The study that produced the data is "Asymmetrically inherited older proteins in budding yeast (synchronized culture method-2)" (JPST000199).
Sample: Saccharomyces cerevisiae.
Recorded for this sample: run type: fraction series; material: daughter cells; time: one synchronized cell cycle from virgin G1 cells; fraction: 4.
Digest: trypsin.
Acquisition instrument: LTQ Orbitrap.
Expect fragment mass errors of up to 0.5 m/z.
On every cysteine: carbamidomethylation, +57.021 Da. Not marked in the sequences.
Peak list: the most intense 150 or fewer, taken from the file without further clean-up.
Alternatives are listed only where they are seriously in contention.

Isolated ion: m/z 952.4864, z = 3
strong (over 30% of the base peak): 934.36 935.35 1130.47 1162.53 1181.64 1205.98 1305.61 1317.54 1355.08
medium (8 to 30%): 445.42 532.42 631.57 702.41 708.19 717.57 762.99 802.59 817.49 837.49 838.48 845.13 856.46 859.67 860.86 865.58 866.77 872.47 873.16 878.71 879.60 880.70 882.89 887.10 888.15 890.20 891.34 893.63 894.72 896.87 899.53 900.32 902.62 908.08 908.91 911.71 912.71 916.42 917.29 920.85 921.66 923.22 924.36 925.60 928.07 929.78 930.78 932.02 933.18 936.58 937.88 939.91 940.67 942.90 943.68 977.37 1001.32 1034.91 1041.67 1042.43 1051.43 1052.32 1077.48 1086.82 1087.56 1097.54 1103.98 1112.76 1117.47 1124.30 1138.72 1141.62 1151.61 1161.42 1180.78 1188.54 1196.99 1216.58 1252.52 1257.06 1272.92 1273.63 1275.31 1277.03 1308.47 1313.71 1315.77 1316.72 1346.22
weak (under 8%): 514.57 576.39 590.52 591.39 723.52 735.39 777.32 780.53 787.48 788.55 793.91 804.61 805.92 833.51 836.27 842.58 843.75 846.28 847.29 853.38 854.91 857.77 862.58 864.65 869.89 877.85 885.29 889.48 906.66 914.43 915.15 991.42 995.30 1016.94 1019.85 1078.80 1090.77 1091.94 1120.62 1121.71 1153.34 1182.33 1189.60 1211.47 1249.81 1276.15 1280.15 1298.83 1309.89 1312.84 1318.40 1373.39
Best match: TFPVQTIYTSNPVQDYVEAAVSQAVK (fairly high)
Mods: none; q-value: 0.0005; Species: Saccharomyces cerevisiae
Assigned peaks:
* 532.42 = y5
* 702.41 = y7
* 902.62 = y9
* 802.59 = y15^2
* 859.67 = y16^2
* 787.48 = b7
* 1051.43 = b9
* 1138.72 = b10
* 1252.52 = b11
* 928.07 = b16^2
* 1077.48 = b19^2
* 1162.53 = b21^2
* 1305.61 = b24^2
* 1355.08 = b25^2
* 1120.62 = b10-18
* 445.42 = y4 or b4
* 1205.98 = y22^2 or b22^2
* 1052.32 = b9 M+1
* 1121.71 = b10-18 M+1